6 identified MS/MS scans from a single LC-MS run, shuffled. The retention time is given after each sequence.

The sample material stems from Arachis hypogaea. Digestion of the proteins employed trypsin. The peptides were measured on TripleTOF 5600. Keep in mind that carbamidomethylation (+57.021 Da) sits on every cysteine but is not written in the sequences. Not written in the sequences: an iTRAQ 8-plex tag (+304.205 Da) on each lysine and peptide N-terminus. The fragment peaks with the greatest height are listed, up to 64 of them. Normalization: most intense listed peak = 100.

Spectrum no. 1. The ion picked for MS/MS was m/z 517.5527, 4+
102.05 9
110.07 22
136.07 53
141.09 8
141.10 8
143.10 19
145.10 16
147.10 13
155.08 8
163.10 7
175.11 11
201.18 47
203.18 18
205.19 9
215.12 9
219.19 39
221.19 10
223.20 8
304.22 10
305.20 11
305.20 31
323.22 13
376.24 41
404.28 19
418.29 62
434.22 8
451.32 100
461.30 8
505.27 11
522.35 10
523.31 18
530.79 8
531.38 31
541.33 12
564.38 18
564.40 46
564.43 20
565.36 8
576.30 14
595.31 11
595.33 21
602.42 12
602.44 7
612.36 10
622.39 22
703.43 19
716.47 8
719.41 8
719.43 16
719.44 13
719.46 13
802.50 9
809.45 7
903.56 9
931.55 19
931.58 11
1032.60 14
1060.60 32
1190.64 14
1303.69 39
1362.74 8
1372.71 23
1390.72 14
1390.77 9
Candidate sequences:
  RLEVEEENSILK (secure, 99%)
Matched peaks:
| m/z | ion |
|---|---|
| 451.32 | y1 +K |
| 564.40 | y2 +L |
| 703.43 | b3 +RLE |
| 802.50 | b4 +V |
| 931.55 | b5 +E |
| 1060.60 | b6 +E |
| 1303.69 | b8 +EN |
| 1390.72 | b9 +S |
| 1372.71 | b9-H2O |
| 903.56 | a5 |
| 1032.60 | a6 |
Retention time: 16.9 min

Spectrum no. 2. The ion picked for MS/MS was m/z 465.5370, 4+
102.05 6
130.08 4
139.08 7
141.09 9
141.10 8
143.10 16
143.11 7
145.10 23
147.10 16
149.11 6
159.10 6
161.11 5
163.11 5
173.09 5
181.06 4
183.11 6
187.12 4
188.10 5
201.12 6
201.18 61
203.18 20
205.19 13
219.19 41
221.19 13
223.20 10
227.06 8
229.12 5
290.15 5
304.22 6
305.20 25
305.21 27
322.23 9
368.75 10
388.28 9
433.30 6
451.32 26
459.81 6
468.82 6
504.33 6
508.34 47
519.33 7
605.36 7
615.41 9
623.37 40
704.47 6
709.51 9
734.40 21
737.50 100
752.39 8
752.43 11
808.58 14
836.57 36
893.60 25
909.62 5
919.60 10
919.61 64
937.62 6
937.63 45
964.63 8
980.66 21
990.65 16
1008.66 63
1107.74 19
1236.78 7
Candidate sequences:
  KVTAVEDGK (secure, 99%)
Matched peaks:
| m/z | ion |
|---|---|
| 451.32 | y1 +K |
| 508.34 | y2 +G |
| 623.37 | y3 +D |
| 737.50 | b1 +K |
| 836.57 | b2 +V |
| 937.63 | b3 +T |
| 1008.66 | b4 +A |
| 1107.74 | b5 +V |
| 1236.78 | b6 +E |
| 433.30 | y1-H2O |
| 605.36 | y3-H2O |
| 734.40 | y4-H2O |
| 919.61 | b3-H2O |
| 990.65 | b4-H2O |
| 709.51 | a1 |
| 808.58 | a2 |
| 909.62 | a3 |
| 980.66 | a4 |
| 229.12 | int VE |
Retention time: 8.1 min

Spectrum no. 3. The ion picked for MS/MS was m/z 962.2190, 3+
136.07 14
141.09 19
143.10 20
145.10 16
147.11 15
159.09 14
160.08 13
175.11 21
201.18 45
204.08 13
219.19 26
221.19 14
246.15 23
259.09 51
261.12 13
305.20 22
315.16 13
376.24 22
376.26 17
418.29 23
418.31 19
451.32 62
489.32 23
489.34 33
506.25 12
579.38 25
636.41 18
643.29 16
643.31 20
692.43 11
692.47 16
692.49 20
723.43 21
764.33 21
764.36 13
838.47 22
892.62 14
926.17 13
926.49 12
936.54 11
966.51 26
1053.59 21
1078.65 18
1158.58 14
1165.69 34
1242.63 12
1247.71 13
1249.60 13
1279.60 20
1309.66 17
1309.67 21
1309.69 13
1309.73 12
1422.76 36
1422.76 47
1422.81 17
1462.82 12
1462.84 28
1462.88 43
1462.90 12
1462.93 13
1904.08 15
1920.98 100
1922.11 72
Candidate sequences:
  ALFSDQSQQLPSISGESLLQK (secure, 99%)
Matched peaks:
| m/z | ion |
|---|---|
| 451.32 | y1 +K |
| 579.38 | y2 +Q |
| 692.47 | y3 +L |
| 1078.65 | y7 |
| 1165.69 | y8 +S |
| 1462.84 | y11 +PSI |
| 489.32 | b2 +AL |
| 636.41 | b3 +F |
| 723.43 | b4 +S |
| 838.47 | b5 +D |
| 966.51 | b6 +Q |
| 1309.67 | b9 +SQQ |
| 1422.76 | b10 +L |
Retention time: 38.6 min

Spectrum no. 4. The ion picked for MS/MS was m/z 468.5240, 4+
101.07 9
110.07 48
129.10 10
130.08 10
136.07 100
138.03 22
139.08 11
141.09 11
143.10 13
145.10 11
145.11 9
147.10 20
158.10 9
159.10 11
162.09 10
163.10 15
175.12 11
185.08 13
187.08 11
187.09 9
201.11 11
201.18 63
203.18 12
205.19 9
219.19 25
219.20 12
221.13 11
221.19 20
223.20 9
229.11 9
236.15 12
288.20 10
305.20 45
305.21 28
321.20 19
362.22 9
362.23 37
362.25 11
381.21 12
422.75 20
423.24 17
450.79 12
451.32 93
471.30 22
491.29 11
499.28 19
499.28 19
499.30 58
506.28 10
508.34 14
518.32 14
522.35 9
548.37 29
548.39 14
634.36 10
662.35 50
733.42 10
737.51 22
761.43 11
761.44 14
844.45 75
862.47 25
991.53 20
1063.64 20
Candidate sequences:
  GHYVTFINSPK (secure, 99%)
Matched peaks:
| m/z | ion |
|---|---|
| 451.32 | y1 +K |
| 548.37 | y2 +P |
| 362.23 | b1 +G |
| 499.30 | b2 +H |
| 662.35 | b3 +Y |
| 761.43 | b4 +V |
| 381.21 | b4^2 |
| 862.47 | b5 +T |
| 844.45 | b5-H2O |
| 991.53 | b6-H2O |
| 471.30 | a2 |
| 634.36 | a3 |
Retention time: 15.6 min

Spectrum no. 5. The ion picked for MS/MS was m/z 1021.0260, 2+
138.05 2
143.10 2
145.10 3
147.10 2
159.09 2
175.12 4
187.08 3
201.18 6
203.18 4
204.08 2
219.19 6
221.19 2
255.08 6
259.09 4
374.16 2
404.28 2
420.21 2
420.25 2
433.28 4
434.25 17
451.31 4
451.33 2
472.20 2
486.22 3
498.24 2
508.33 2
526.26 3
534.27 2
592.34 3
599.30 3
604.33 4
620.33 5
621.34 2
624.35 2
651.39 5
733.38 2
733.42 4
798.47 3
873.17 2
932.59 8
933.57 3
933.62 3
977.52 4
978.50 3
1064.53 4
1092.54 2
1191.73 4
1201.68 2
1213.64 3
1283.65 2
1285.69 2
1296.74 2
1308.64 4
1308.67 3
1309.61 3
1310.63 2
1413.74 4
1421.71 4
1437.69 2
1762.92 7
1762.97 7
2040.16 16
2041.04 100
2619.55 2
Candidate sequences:
  EWISEDLMEALMNR (secure, 99%)
Matched peaks:
| m/z | ion |
|---|---|
| 175.12 | y1 +R |
| 420.21 | y3 +MN |
| 604.33 | y5 +AL |
| 733.38 | y6 +E |
| 1092.54 | y9 +DLM |
| 434.25 | b1 +E |
| 620.33 | b2 +W |
| 733.42 | b3 +I |
| 1064.53 | b6 +SED |
| 1308.64 | b8 +LM |
| 1437.69 | b9 +E |
| 592.34 | a2 |
| 159.09 | W immonium |
Retention time: 56.0 min

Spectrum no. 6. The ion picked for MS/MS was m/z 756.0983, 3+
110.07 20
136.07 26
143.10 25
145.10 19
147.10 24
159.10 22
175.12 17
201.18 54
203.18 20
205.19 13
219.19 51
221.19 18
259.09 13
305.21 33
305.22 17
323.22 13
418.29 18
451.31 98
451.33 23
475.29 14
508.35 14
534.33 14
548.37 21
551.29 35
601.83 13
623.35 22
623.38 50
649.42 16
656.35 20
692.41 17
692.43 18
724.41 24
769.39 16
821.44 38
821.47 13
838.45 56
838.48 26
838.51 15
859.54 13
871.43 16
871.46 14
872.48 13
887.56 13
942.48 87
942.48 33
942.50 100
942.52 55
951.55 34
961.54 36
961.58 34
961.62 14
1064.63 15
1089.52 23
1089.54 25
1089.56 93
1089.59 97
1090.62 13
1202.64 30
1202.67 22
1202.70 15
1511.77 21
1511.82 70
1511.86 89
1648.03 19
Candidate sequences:
  STYGTGAFILLNTGDK (secure, 99%)
Matched peaks:
| m/z | ion |
|---|---|
| 451.31 | y1 +K |
| 623.38 | y3 +GD |
| 724.41 | y4 +T |
| 838.45 | y5 +N |
| 951.55 | y6 +L |
| 1064.63 | y7 +L |
| 656.35 | b3 +STY |
| 871.43 | b6 +GTG |
| 942.48 | b7 +A |
| 1089.56 | b8 +F |
| 1202.64 | b9 +I |
| 821.44 | y5-NH3 |
| 475.29 | b2-H2O |
Retention time: 33.0 min